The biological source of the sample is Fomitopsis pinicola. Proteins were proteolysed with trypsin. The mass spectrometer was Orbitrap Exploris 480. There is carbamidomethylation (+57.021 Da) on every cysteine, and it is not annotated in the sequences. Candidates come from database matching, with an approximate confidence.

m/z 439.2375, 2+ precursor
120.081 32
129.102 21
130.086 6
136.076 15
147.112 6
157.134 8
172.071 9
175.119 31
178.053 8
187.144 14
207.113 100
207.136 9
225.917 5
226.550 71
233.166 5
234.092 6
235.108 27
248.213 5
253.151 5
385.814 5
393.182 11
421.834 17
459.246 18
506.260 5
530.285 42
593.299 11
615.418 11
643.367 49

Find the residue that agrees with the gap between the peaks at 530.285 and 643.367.
Spacing 113.082 -> leucine or isoleucine (L/I), residue mass 113.084.

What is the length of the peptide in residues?
Length: 7 residues.

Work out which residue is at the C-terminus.
Arginine, R.

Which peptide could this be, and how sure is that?
1. SFLAFHR - 0.95

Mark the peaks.
120.081 = imm F, 175.119 = y1, 207.113 = a2, 235.108 = b2, 459.246 = y3, 530.285 = y4, 643.367 = y5

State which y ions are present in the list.
y1, y3, y4 and y5.

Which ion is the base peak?
m/z 207.113 represents a2, namely the first 2 residues (SF), charge 1+, minus CO.